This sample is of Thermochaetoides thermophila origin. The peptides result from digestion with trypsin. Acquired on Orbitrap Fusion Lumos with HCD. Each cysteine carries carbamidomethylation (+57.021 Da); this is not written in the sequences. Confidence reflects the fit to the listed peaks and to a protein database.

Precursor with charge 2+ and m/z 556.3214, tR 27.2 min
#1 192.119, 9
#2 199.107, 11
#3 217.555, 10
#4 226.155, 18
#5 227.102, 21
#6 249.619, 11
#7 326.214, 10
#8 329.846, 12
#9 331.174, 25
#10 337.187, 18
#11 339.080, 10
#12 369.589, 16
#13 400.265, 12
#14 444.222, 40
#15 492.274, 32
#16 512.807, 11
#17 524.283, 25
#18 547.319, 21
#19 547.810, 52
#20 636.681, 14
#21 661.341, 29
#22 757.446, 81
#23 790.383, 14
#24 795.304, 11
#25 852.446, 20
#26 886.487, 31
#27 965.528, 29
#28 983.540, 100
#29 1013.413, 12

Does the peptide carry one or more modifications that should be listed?
No reportable modification.

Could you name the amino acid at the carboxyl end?
Lysine (K)

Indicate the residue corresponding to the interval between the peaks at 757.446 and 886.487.
The residue matching the gap of 129.041 is glutamate (E), residue mass 129.043.

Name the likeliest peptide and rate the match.
  KPEPELTGLK (99%)

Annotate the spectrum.
199.107 internal-PE-CO, 226.155 b2, 227.102 internal-PE, 337.187 b3-H2O, 492.274 y9++, 547.319 parent-H2O++, 547.810 parent-NH3++, 757.446 y7, 852.446 b8, 886.487 y8, 965.528 b9, 983.540 y9